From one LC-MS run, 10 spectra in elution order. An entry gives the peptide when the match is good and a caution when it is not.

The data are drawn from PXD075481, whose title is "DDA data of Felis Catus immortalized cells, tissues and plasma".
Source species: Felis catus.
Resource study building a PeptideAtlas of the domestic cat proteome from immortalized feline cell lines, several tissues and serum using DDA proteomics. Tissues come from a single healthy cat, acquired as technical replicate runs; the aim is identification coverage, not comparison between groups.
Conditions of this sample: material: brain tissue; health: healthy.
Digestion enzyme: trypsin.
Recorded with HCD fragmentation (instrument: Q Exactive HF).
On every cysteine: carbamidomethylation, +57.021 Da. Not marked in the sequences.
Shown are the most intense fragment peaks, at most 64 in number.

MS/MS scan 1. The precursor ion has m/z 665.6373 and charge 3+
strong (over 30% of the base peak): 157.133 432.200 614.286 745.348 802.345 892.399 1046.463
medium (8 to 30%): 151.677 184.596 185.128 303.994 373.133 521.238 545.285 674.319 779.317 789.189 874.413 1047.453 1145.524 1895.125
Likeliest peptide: no confident match
Some peaks fit a peptide that may have been co-isolated: ALVGDEAELPCR, 2+, precursor 665.32. Ions: b(2) 185.128, y(3) 432.200, y(4) 545.285, y(7) 874.413, y(9) 1046.463, y(10) 1145.524

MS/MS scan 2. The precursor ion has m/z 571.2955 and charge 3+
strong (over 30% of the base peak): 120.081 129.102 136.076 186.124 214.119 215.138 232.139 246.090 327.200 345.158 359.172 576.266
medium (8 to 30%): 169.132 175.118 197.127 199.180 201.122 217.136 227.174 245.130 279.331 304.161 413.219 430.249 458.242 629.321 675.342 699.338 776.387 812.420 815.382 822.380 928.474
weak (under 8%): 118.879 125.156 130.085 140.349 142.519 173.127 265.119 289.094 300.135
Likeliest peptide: no reliable match

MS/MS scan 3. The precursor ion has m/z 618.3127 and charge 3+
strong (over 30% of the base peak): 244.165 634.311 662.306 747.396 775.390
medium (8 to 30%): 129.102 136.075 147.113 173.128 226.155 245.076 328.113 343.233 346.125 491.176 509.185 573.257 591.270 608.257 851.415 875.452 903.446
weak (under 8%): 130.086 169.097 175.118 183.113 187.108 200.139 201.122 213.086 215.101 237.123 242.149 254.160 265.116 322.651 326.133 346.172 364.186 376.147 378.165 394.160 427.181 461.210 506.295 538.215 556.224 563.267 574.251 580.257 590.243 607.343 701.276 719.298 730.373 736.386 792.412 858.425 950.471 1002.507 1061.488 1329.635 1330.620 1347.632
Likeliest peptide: unassigned

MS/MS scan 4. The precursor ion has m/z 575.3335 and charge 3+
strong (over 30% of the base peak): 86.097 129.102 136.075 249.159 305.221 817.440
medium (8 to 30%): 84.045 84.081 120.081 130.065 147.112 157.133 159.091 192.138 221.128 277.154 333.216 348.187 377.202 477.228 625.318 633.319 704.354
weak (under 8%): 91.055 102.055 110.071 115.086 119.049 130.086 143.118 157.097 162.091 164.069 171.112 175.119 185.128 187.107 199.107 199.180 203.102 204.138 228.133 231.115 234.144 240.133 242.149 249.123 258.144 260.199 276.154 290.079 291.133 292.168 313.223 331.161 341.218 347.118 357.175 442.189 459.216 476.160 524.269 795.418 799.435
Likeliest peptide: AVGLPDELIQKGKDIK [0.45]
Peak assignments:
* 147.112 = y(1)
* 260.199 = y(2)
* 171.112 = b(2)
* 228.133 = b(3)
* 341.218 = b(4)
* 795.418 = b(8)
* 129.102 = y(1)-18
* 130.086 = y(1)-17
* 143.118 = a(2)
* 313.223 = a(4)
* 84.045 = immonium E-18
* 84.081 = immonium K-17
* 86.097 = immonium L/I
* 102.055 = immonium E

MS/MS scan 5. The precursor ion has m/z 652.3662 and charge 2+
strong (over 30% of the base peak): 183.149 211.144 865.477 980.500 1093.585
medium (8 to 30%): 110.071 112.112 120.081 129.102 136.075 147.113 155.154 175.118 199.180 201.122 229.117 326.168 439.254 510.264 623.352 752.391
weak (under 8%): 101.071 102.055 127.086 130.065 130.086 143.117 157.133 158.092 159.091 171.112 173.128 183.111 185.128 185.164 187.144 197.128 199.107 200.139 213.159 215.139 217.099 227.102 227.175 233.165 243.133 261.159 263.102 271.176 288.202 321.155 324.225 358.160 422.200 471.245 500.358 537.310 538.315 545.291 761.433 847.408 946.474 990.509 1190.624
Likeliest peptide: none found

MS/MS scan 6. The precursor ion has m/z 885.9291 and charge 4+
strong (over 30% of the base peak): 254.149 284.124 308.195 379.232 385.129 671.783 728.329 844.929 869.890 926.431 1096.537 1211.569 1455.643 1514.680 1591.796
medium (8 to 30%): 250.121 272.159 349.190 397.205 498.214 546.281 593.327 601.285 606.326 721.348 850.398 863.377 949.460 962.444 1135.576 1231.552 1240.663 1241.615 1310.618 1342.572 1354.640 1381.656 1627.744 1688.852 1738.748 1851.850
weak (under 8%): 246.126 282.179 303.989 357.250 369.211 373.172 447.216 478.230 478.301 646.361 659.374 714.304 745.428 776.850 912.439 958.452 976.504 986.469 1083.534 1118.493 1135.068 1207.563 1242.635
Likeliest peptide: unknown

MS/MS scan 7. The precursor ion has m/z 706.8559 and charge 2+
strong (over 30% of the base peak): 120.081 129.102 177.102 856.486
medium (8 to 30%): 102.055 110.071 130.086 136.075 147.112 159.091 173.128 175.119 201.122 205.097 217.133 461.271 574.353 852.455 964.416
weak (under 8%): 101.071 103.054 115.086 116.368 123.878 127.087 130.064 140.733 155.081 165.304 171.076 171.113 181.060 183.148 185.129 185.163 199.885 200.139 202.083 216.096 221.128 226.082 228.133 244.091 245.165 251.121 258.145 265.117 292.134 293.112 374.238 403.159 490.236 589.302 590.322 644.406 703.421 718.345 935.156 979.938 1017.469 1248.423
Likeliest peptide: GFENLFMLSGGLK [0.75]
Peak assignments:
* 147.112 = y(1)
* 374.238 = y(4)
* 461.271 = y(5)
* 574.353 = y(6)
* 852.455 = y(8)
* 205.097 = b(2)
* 129.102 = y(1)-18
* 130.086 = y(1)-17
* 177.102 = a(2)
* 202.083 = internal-SGG
* 228.133 = internal-GGL
* 258.145 = internal-LSG
* 102.055 = immonium E
* 120.081 = immonium F

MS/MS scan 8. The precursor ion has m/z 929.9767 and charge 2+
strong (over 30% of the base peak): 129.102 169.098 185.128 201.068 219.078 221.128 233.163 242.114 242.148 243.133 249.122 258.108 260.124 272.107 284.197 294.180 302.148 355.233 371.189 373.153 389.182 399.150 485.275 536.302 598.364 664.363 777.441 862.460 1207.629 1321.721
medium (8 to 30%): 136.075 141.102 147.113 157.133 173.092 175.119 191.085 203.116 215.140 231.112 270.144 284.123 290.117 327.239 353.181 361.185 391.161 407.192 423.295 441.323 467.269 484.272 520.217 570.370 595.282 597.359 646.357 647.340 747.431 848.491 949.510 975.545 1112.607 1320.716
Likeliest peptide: none found

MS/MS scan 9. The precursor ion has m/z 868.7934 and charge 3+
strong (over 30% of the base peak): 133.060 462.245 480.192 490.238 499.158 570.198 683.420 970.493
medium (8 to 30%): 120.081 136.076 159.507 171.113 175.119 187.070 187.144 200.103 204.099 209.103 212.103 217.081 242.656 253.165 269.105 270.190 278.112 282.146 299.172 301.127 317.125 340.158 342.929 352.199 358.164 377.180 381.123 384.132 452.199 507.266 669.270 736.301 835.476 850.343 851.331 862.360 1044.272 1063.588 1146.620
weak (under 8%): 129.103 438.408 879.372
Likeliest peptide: LRPNPGSLLDTIEDLGDDPALNLR [0.90]
Explained intensity: 25% | Protein: Receptor expression-enhancing protein (REEP2, A0ABI7YS63) | Protein positions: 174-197
Peak assignments:
* 175.119 = y(1)
* 683.420 = y(6)
* 970.493 = y(9)
* 270.190 = b(2)
* 835.476 = b(8)
* 1063.588 = b(10)
* 253.165 = b(2)-17
* 1146.620 = b(11)-18
* 299.172 = internal-ALN

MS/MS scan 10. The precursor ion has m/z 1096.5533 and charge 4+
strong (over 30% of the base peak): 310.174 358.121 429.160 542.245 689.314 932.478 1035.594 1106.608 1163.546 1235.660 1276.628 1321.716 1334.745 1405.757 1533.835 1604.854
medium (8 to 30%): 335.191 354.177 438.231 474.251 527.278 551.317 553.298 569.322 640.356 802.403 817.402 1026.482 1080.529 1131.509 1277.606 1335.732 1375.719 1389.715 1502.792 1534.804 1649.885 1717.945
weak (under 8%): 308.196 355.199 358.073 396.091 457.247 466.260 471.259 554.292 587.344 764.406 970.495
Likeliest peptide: unidentified